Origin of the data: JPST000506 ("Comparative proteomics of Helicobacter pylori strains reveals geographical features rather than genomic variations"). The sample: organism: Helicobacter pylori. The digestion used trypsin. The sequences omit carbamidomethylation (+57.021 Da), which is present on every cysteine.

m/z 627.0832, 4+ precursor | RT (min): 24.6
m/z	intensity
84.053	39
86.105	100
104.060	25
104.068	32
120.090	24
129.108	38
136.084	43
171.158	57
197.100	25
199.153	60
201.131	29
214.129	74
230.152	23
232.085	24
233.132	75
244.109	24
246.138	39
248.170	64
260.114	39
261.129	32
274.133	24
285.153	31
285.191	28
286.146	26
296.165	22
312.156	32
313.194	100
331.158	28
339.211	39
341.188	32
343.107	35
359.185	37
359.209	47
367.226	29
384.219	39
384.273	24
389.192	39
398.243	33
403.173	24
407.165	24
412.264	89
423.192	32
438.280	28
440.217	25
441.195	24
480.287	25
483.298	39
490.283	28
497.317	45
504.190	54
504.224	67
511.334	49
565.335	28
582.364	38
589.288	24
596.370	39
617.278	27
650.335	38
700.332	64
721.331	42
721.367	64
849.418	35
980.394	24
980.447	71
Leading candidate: VVVNVALPYQDLTIMQACLETK - high
PTMs: only the fixed ones
Monoisotopic mass: 2504.3019 Da
Intensity explained: 41%
Measured neutral mass: 2504.304 Da
Matched peaks:
* 248.170 = y2
* 490.283 = y4
* 650.335 = y5
* 721.367 = y6
* 849.418 = y7
* 980.447 = y8
* 199.153 = b2
* 412.264 = b4
* 511.334 = b5
* 582.364 = b6
* 129.108 = y1-H2O
* 230.152 = y2-H2O
* 359.185 = y3-H2O
* 589.288 = y10-NH3++
* 565.335 = b6-NH3
* 171.158 = a2
* 384.273 = a4
* 313.194 = VVN internal
* 389.192 = PYQ internal
* 398.243 = NVAL internal
* 403.173 = CLE internal
* 407.165 = YQD internal
* 504.224 = PYQD internal